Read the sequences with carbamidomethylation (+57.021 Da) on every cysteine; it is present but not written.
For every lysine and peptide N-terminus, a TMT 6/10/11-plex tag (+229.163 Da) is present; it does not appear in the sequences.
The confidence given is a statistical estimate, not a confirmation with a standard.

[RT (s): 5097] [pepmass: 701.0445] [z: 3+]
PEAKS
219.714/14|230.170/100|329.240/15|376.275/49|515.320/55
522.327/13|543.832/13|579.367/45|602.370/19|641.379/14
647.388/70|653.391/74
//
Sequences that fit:
* VVKEDGVM(+15.99)S(+79.97)PEK: very likely
PTMs: oxidation on M8 and phosphorylation on S9
Molecular formula: C80[13C]12H157N17[15N]3O30PS
Calculated monoisotopic mass: 2100.1146 Da
Precursor error: -1.4 ppm
Matched intensity: 52%
Source protein: Reticulon-4 (Rtn4, Q99P72)
Position in protein: 336-347
Fragment annotation: 230.170 is whole tag, 329.240 is b1, 376.275 is y1, 515.320 is b5++, 543.832 is b6++, 602.370 is y3

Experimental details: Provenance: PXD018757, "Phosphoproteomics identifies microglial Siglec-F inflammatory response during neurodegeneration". Species: Mus musculus. Urea lysis, trypsin digestion, TMT 6/10-plex labelling, pTyr IP plus IMAC, pSer/pThr motif IP, high-pH fractionation, Fe-NTA; nanoLC-MS/MS on Q Exactive Plus/HF-X Orbitrap, HCD. Conditions of this sample: method: TMT labelled, phosphopeptide enrichment, LC-MS/MS. Peptides were generated by digestion with trypsin. How were the ions fragmented? By HCD.